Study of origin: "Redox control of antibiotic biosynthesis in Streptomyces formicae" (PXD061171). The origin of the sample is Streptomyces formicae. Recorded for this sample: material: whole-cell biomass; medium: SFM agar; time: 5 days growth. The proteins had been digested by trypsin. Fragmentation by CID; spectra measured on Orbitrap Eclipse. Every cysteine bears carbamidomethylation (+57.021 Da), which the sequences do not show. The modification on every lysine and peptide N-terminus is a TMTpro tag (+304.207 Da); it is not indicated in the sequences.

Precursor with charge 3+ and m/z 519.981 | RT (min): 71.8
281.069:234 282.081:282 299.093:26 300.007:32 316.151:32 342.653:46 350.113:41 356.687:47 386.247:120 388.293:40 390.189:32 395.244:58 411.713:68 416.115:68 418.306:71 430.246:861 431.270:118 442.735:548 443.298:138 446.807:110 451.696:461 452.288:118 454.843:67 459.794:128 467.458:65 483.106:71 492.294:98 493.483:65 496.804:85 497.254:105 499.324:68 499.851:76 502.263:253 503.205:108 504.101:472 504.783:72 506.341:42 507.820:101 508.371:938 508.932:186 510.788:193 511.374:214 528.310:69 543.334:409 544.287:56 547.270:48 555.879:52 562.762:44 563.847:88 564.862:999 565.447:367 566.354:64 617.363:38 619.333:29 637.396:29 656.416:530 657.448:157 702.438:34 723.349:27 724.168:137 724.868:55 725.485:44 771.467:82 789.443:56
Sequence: QPTASILLPTGR, very likely, 90%
Share of listed intensity explained: 18%; Backbone bonds with an ion: 5 of 11; Protein match: DNA primase/polymerase bifunctional N-terminal domain-containing protein (KY5_3560, A0A291QAJ0); Residues: 88-99; Species: Streptomyces formicae; Measured neutral mass: 1556.921 Da; Order taken from the database: Q1-A4, P9-R12
Labelled peaks: y4 at 430.246, y6 at 656.416, y5 at 543.334, b5 at 789.443, b4 at 702.438